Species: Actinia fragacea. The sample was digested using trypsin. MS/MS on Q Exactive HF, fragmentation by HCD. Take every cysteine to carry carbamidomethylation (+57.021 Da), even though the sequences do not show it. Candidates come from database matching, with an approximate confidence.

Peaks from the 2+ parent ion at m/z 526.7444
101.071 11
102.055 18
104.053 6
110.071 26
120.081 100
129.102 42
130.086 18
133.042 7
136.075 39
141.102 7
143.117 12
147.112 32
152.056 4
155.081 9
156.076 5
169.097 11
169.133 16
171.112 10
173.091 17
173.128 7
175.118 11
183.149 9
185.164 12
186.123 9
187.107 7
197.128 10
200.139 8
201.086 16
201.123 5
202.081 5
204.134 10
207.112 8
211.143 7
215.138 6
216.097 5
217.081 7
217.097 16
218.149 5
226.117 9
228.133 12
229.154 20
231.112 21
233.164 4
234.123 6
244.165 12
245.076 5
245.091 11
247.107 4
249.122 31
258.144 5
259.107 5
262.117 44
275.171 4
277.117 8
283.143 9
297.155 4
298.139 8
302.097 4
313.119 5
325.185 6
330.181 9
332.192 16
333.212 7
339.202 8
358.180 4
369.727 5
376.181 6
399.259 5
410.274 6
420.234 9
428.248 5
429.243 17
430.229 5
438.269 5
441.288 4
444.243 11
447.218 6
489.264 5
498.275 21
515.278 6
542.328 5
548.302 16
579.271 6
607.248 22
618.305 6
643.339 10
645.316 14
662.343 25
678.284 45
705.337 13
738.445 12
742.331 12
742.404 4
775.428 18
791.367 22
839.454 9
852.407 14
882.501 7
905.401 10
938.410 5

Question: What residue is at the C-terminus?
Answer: The residue is lysine (K).

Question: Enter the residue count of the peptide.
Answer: 10 amino acid residues.

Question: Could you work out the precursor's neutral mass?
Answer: The value is 1051.474 Da, the product of (m/z − 1.00728) and 2.

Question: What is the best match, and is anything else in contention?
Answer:
#1 FNIACDGAGK	0.99

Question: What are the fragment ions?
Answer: 147.112 -> y1, 204.134 -> y2, 275.171 -> y3, 332.192 -> y4, 447.218 -> y5, 607.248 -> y6, 678.284 -> y7, 791.367 -> y8, 262.117 -> b2, 129.102 -> y1-H2O, 130.086 -> y1-NH3, 186.123 -> y2-H2O, 187.107 -> y2-NH3, 258.144 -> y3-NH3, 245.091 -> b2-NH3, 234.123 -> a2, 120.081 -> imm(F), 133.042 -> imm(C(cam))

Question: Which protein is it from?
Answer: Filamin-A-like (LOC116305872, A0A6P8IWE9, Actinia tenebrosa), residues 961 to 970.

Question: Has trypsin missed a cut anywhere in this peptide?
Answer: None.